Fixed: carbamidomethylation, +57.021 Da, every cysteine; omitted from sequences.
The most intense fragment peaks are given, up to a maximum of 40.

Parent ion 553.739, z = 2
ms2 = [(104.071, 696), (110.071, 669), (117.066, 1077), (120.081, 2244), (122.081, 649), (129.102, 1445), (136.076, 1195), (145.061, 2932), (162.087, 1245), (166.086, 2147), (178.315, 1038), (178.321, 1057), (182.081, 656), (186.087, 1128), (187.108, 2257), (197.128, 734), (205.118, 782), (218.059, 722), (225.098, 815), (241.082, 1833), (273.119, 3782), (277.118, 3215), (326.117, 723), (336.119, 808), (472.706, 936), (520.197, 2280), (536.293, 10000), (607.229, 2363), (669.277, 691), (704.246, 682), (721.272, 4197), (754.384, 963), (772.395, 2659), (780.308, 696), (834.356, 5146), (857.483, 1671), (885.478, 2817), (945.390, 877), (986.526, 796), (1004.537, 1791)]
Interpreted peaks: imm. H (110.071); a_2 (117.066); imm. F (120.081); b_2 (145.061); y_1 (166.086); GQ internal (186.087); GC internal (218.059); SH internal (225.098); b_3 (273.119); y_2 (326.117); y_8-H2O++ (472.706); y_4 (520.197); y_5 (607.229); y_6-NH3 (704.246); y_6 (721.272); y_7 (834.356); y_8-NH3 (945.390)
Ranking:
#1 SGQLNSHGCF [0.99]
Theoretical neutral mass: 1105.4611 Da | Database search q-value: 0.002 | Source protein: Alpha-2-macroglobulin (A2M, P01023)

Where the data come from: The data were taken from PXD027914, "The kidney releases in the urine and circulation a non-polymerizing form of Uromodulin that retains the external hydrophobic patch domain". The sample was obtained from Homo sapiens. Conditions of this sample: method: Orbitrap Fusion Lumos, chymotrypsin digest, EThcD. Proteins were digested with chymotrypsin. Frag. method: HCD.